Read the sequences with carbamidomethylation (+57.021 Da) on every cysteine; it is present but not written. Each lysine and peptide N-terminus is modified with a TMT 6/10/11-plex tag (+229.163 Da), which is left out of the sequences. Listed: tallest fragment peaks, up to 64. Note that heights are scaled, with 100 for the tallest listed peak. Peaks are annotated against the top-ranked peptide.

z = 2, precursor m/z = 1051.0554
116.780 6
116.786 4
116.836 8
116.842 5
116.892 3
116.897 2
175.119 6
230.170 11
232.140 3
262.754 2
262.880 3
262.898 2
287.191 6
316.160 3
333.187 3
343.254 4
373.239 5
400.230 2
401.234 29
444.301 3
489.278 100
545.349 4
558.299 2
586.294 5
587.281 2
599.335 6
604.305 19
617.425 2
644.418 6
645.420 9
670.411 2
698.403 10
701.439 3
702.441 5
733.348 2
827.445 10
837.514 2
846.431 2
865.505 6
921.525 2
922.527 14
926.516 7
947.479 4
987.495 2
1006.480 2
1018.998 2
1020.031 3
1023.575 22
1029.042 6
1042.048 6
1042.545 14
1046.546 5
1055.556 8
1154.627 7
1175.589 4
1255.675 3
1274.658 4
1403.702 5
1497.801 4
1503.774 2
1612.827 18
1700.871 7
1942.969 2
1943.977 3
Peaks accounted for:
| m/z | ion |
|---|---|
| 175.119 | y1 |
| 232.140 | y2 |
| 333.187 | y3 |
| 489.278 | y5 |
| 604.305 | y6 |
| 733.348 | y7 |
| 846.431 | y8 |
| 947.479 | y9 |
| 1046.546 | y10 |
| 1175.589 | y11 |
| 1274.658 | y12 |
| 1403.702 | y13 |
| 1700.871 | y16 |
| 287.191 | b1 |
| 401.234 | b2 |
| 599.335 | b4 |
| 698.403 | b5 |
| 827.445 | b6 |
| 926.516 | b7 |
| 1055.556 | b8 |
| 1154.627 | b9 |
| 1255.675 | b10 |
| 1497.801 | b12 |
| 1612.827 | b13 |
| 316.160 | y3-NH3 |
| 586.294 | y6-H2O |
| 587.281 | y6-NH3 |
| 373.239 | a2 |
| 670.411 | a5 |
| 1042.048 | precursor-H2O 2+ |
| 1042.545 | precursor-NH3 2+ |
| 230.170 | whole tag |
Best candidate: GNPTVEVEVTLEN(+0.98)GVTGR
Posterior probability: 99%
Modifications: deamidation on N13 | Elemental formula: C86[13C]4H150N23[15N]O33 | Error: +2.9 ppm | Explained intensity: 69% | Bond coverage: 15 of 17 | Protein's organism: Oceanidesulfovibrio marinus | Precursor neutral mass: 2100.096 Da | Residues whose order the peaks leave open: P3-T4, G14-V15

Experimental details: Organism: Oceanidesulfovibrio marinus. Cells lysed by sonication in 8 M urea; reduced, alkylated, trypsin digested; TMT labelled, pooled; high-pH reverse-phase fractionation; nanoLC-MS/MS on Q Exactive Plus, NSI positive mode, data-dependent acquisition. Conditions of this sample: run type: fraction series; strain: CS1; material: cells. Cleaved with trypsin. Fragmentation: HCD; instrument: Q Exactive Plus.